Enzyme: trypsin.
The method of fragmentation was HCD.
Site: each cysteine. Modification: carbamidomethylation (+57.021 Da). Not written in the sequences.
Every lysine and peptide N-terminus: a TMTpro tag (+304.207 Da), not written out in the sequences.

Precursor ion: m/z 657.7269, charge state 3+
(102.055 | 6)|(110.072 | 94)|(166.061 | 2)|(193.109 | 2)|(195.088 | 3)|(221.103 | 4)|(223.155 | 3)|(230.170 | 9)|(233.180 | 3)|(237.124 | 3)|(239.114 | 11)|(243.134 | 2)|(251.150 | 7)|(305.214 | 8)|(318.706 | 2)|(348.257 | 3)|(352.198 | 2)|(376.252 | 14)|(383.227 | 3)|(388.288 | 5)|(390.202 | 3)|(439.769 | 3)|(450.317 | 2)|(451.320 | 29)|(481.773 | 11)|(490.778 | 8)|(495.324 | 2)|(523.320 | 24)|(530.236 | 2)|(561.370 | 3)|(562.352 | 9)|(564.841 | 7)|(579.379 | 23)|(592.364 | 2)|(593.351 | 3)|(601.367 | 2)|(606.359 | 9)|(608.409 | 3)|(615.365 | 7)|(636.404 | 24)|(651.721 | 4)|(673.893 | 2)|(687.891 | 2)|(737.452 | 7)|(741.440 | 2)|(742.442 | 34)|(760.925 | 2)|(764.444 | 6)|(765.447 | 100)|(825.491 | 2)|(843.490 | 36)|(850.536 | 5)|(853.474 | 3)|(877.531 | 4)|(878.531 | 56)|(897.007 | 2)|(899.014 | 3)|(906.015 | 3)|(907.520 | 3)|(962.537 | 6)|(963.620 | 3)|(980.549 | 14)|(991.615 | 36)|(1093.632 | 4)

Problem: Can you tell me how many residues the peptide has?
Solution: Number of residues: 11.

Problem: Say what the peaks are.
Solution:
  102.055 imm. E
  110.072 imm. H
  221.103 internal HT-H2O
  223.155 internal LH-CO
  239.114 internal HT
  243.134 internal LE
  251.150 internal LH
  305.214 intact tag
  348.257 a1
  352.198 internal LHT
  376.252 b1
  390.202 internal FLE
  451.320 y1
  481.773 y5-H2O^2
  490.778 y5^2
  495.324 a2
  523.320 b2
  530.236 internal HTYQ
  561.370 y2-H2O
  562.352 y2-NH3
  564.841 b7^2
  579.379 y2
  606.359 b8-H2O^2
  608.409 a3
  615.365 b8^2
  636.404 b3
  651.721 precursor-H2O^3
  687.891 b9-H2O^2
  737.452 a4
  742.442 y3
  760.925 b10^2
  765.447 b4
  843.490 y4
  850.536 a5
  878.531 b5
  962.537 y5-H2O
  963.620 a6
  980.549 y5
  991.615 b6
  1093.632 y6

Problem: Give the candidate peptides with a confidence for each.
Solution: AFLEILHTYQK [99%]

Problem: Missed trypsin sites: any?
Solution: No.